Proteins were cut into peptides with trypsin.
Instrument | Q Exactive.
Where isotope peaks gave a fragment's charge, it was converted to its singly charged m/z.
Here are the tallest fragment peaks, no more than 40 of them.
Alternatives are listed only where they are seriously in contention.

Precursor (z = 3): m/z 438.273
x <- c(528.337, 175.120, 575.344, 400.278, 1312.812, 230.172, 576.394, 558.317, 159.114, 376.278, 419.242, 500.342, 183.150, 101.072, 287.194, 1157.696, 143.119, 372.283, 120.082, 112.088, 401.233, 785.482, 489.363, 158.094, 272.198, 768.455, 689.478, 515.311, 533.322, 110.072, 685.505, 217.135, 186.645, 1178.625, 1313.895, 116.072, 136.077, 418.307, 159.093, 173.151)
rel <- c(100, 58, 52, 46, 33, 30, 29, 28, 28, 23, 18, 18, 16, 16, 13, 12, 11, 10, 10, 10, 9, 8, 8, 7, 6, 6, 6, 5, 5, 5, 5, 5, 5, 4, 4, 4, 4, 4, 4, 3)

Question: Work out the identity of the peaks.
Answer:
175.120  y1 +R
575.344  y4 +PFR
785.482  y6 +PI
287.194  b1 +(tmt)-G
400.278  b2 +L
528.337  b3 +Q
158.094  y1-NH3
558.317  y4-NH3
768.455  y6-NH3
372.283  a2
500.342  a3
1312.812  precursor
401.233  int. PFR
101.072  immonium Q
112.088  immonium R-NH3
120.082  immonium F
230.172  cleaved tag

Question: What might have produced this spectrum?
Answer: (tmt)-GLQPIPFRR
Confidence in the match: 99%

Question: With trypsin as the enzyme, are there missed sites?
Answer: 1, namely after R8.

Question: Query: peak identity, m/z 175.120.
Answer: At m/z 175.120 the ion is y1, which denotes the last residue (R), charge 1+.

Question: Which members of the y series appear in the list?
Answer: y1, y4 and y6.

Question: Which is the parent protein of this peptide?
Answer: Cysteine synthase (cysK2, Q0KAG7), residues 320 to 328.